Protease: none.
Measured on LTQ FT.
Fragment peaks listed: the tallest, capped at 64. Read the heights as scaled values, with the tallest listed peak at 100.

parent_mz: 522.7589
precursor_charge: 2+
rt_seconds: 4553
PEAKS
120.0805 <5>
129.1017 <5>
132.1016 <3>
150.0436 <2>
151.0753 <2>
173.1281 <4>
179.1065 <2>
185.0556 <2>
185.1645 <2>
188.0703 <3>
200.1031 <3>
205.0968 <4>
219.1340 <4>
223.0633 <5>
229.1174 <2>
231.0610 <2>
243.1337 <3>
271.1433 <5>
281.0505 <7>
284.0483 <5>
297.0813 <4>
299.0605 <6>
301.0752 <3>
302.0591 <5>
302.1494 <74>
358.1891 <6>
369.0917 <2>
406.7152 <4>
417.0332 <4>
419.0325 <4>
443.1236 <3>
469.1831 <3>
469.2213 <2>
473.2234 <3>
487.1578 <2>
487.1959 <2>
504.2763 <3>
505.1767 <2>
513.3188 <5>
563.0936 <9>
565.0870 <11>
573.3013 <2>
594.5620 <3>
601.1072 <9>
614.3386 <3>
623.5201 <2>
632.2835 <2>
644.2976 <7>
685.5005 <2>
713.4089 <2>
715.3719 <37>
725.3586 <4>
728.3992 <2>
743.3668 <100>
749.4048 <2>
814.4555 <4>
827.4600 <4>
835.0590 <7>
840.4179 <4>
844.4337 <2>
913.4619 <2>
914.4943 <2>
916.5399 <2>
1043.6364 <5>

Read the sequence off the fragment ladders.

With m/z 522.7589 and charge 2+, the precursor has a neutral mass of 1043.503 Da.

Starting from water plus a proton (19.018), the y series reads from the C-terminus:
y1 205.0968: +186.0790 = W
y2 302.1494: +97.0526 = P
y(n) 614.3386: +312.1892 = a gap consistent with R + R
y(n) 713.4089: +99.0703 = V
y(n) 814.4555: +101.0466 = T
Delta mass, final y ion to intact peptide (MH+): 230.06 = a gap consistent with D + D

b series from the N-terminal end, starting value H+ (1.007):
b2 231.0610: +230.0537 = a gap consistent with D + D
b(n) 644.2976: +413.2366 = a gap (residues unknown)
b(n) 743.3668: +99.0692 = V
b(n) 840.4179: +97.0511 = P
From the final b ion to the whole peptide (MH+ minus water): 186.08 = W

Between the cleavages of b 644.2976 and y 614.3386, by the precursor mass: 213.12 = maybe G + R, or N + V; order not shown

Partial sequence: (230.0537 Da)TV(213.12 Da)VPW.

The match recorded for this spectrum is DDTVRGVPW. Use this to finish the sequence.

230.0537 = DD (calculated 230.054)
213.12 = RG (calculated 213.123)
Whole peptide: calculated 1043.504 Da, measured 1043.503.

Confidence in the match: 99%
Assignments: 205.0968: y1 | 231.0610: b2 | 302.1494: y2 | 614.3386: y5 | 644.2976: b6 | 713.4089: y6 | 715.3719: a7 | 725.3586: b7-18 | 743.3668: b7 | 814.4555: y7 | 840.4179: b8